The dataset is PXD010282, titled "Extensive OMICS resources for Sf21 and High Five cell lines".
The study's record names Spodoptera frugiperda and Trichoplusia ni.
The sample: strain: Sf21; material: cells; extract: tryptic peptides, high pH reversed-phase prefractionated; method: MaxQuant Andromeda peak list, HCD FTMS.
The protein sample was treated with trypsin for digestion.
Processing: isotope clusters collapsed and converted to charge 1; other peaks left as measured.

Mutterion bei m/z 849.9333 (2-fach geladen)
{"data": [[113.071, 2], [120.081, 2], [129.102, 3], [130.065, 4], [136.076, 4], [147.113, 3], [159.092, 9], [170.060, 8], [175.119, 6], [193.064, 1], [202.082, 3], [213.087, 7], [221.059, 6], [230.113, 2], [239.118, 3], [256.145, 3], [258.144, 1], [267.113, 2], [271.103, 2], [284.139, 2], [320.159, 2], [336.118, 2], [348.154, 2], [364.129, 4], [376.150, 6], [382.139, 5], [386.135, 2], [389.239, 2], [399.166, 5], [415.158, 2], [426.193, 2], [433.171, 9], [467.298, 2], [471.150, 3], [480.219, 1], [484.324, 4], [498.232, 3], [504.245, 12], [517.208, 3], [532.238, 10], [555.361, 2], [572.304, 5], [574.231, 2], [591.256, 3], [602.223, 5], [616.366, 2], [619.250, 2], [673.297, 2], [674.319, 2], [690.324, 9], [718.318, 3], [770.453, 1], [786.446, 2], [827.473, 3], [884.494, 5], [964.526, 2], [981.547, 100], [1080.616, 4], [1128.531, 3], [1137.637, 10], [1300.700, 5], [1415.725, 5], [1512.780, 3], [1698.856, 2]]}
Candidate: WPDYGVPGGGSAAPVLR
Match probability: 99%
Modified residues: none; Precursor mass error: -0.3 ppm; Matched intensity: 70%; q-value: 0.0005
Annotated peaks: 175.119 is y1; 484.324 is y4; 555.361 is y5; 770.453 is y8; 827.473 is y9; 884.494 is y10; 981.547 is y11; 1080.616 is y12; 1137.637 is y13; 1300.700 is y14; 1415.725 is y15; 1512.780 is y16; 284.139 is b2; 399.166 is b3; 619.250 is b5; 718.318 is b6; 467.298 is y4-NH3; 964.526 is y11-NH3; 256.145 is a2; 591.256 is a5; 690.324 is a6; 1698.856 is precursor; 202.082 is internal GGS; 213.087 is internal PD; 230.113 is internal SAA; 320.159 is internal YGV; 336.118 is internal DYG; 376.150 is internal PDY; 433.171 is internal PDYG; 532.238 is internal PDYGV; 136.076 is imm(Y); 159.092 is imm(W)